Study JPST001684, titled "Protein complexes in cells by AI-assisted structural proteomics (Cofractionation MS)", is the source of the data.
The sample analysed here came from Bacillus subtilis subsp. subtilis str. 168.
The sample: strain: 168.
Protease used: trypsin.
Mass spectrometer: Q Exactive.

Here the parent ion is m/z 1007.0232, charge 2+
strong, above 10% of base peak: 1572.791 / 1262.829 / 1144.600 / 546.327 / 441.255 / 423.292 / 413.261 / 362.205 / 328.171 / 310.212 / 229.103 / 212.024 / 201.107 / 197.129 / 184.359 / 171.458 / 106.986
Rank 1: MPVLIAEDPLDC[+71.0371]VAIGTGK, probability 0.90
Protein: Cell shape-determining protein MreB (mreB, Q01465)
Protein positions: 306-324
Taxon: Bacillus subtilis
Interpreted peaks: b_3 at 328.171, int. PVL at 310.212, b_4 at 441.255, y_11 at 1144.600, a_4 at 413.261, y_4 at 362.205, y_6 at 546.327, int. PV at 197.129, b_2 at 229.103, y_15 at 1572.791, a_2 at 201.107